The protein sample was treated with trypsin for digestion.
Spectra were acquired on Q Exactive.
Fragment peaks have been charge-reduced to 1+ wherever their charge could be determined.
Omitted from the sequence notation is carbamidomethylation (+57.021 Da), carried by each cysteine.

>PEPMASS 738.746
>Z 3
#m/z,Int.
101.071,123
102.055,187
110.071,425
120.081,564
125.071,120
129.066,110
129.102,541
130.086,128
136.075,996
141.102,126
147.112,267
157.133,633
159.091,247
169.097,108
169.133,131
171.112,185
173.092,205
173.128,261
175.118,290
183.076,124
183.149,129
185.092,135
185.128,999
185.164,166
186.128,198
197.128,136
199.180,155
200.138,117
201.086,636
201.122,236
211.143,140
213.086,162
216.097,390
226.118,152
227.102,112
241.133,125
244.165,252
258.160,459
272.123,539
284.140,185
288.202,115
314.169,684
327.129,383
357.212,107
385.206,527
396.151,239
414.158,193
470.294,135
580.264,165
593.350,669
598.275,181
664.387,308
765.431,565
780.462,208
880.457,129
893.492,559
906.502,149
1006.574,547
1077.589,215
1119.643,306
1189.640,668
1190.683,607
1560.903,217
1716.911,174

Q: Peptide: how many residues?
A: A total of 21 residues.

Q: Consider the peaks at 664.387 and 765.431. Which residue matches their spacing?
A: The gap comes to 101.044. The residue that fits is threonine (T), residue mass 101.048.

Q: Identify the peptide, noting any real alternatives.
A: LAEALPDNSIAILQTAPAHIR
Conf.: very strong

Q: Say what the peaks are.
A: b2 at 185.128, b3 at 314.169, y5 at 593.350, a2 at 157.133, y11 at 1190.683, y7 at 765.431, y8 at 893.492, y9 at 1006.574, internal AEA at 272.123, b4 at 385.206, immonium H at 110.071, internal PDN at 327.129, y6 at 664.387, y10 at 1119.643, y1 at 175.118, internal PDNS at 414.158, immonium E at 102.055, y16 at 1716.911, y17-H2O++ at 906.502, immonium Q at 101.071, y2 at 288.202, a4 at 357.212

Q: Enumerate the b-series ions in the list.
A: b2, b3 and b4.

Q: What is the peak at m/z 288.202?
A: m/z 288.202 represents y2, namely the last 2 residues (IR), charge 1+.